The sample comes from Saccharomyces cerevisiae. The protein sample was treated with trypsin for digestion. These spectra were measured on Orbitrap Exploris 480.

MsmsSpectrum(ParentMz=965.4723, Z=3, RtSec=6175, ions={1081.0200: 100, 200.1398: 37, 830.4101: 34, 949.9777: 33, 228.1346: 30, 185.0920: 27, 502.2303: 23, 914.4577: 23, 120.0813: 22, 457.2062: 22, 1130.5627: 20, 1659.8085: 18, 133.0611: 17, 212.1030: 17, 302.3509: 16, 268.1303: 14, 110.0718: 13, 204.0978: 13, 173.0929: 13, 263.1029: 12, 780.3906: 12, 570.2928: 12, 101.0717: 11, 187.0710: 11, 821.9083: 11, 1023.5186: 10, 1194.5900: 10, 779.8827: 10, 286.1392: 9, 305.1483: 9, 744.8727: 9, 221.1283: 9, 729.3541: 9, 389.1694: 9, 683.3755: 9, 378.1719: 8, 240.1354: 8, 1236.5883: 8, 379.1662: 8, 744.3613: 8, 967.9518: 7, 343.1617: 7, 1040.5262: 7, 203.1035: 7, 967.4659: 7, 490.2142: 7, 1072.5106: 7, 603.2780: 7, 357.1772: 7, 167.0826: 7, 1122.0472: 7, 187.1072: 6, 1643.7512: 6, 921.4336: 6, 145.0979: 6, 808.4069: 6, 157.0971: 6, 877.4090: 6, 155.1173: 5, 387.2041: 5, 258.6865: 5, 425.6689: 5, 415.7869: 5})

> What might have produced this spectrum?
NINDLLNKDFYHATPAAFDVQTTTAN
Estimated confidence: 99%

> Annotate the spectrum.
immonium Q 101.0717 | immonium H 110.0718 | immonium F 120.0813 | y1 133.0611 | internal AT-CO 145.0979 | internal AT 173.0929 | internal TT-H2O 185.0920 | y2-NH3 187.0710 | a2 200.1398 | internal TT 203.1035 | y2 204.0978 | b2 228.1346 | internal PAA 240.1354 | internal DF 263.1029 | y3 305.1483 | internal IND 343.1617 | internal PAAF 387.2041 | y4-NH3 389.1694 | b4 457.2062 | y5-NH3 490.2142 | internal PAAFD 502.2303 | b5 570.2928 | b6 683.3755 | b12^2+ 744.3613 | b13^2+ 779.8827 | b7-NH3 780.3906 | b14-NH3^2+ 821.9083 | b14^2+ 830.4101 | b16^2+ 914.4577 | b17^2+ 949.9777 | b18^2+ 1023.5186 | b9 1040.5262 | b19-NH3^2+ 1072.5106 | b19^2+ 1081.0200 | b20-NH3^2+ 1122.0472 | b20^2+ 1130.5627 | b21^2+ 1194.5900 | b22-NH3^2+ 1236.5883 | b14 1659.8085

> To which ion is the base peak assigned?
Peak m/z 1081.0200 -> b19^2+: the first 19 residues (NINDLLNKDFYHATPAAFD), charge 2+.

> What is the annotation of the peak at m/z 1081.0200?
The peak at m/z 1081.0200 is b19^2+: the first 19 residues (NINDLLNKDFYHATPAAFD), charge 2+.

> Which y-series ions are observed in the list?
y1, y2 and y3.